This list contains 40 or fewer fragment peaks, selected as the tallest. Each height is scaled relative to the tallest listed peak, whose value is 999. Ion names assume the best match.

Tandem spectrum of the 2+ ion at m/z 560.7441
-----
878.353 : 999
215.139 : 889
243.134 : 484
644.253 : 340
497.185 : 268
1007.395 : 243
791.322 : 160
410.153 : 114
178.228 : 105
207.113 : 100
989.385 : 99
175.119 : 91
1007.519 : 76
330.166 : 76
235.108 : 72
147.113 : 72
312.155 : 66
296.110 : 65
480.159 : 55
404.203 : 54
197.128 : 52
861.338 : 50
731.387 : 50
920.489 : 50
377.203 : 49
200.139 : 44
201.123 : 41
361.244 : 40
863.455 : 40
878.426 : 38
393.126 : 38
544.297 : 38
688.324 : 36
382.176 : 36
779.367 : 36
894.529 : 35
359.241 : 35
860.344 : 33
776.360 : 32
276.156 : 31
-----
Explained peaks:
147.113 y1 +K
296.110 y2 +C[+45.9877]
410.153 y3 +N
497.185 y4 +S
644.253 y5 +F
791.322 y6 +F
878.353 y7 +S
1007.395 y8 +E
243.134 b2 +LE
330.166 b3 +S
393.126 y3-NH3
480.159 y4-NH3
860.344 y7-H2O
989.385 y8-H2O
312.155 b3-H2O
215.139 a2
207.113 internal SF-CO
235.108 internal SF
382.176 internal SFF
Peptide call: LESFFSNC[+45.9877]K, probability 99%
Modifications: methylthio (MMTS) blocking on C8; Molecular formula: C49H73N11O15S2; Calculated monoisotopic mass: 1119.4729 Da; Mass error: +0.7 ppm; Intensity explained: 80%; Bonds covered: 8 of 8; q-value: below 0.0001; Organism: Mus musculus; Observed mass: 1119.474 Da

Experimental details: Sample organism: Mus musculus. Recorded for this sample: strain: TSGFP trophoblast stem cell line; material: trophoblast stem cells; genotype: Tbl1x-3xFlag overexpression; treatment: PD0325901; dose: 3 µM; extract: anti-FLAG co-immunoprecipitation of nuclear extract, on-bead digest; method: Orbitrap Fusion Lumos. The peptides result from digestion with trypsin. Ions fragmented via HCD.